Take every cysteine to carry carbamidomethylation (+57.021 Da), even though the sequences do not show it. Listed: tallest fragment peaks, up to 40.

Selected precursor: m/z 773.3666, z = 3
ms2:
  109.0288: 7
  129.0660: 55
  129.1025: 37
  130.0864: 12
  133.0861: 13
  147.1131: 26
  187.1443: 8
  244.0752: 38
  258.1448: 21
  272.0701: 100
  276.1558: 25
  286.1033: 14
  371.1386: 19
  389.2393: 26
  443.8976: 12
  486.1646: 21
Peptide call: QCVDSTLTDEDKQN[Ammonia-loss]AAAVIEK [0.15]; alternatively Q[Ammonia-loss]CVDSTLTDEDKQNAAAVIEK [0.15]; alternatively QCVDSTLTDEDKQ[Ammonia-loss]NAAAVIEK [0.05]
Same sequence; the site is what is uncertain.
Precursor neutral mass: 2317.078 Da
Peak assignments for the first candidate: y1 = 147.1131; y2 = 276.1558; y3 = 389.2393; y1-H2O = 129.1025; y1-NH3 = 130.0864; y2-H2O = 258.1448; b2-NH3 = 272.0701; b3-NH3 = 371.1386; b4-NH3 = 486.1646

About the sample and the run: Sample organism: Rattus norvegicus. Protein cleavage by trypsin.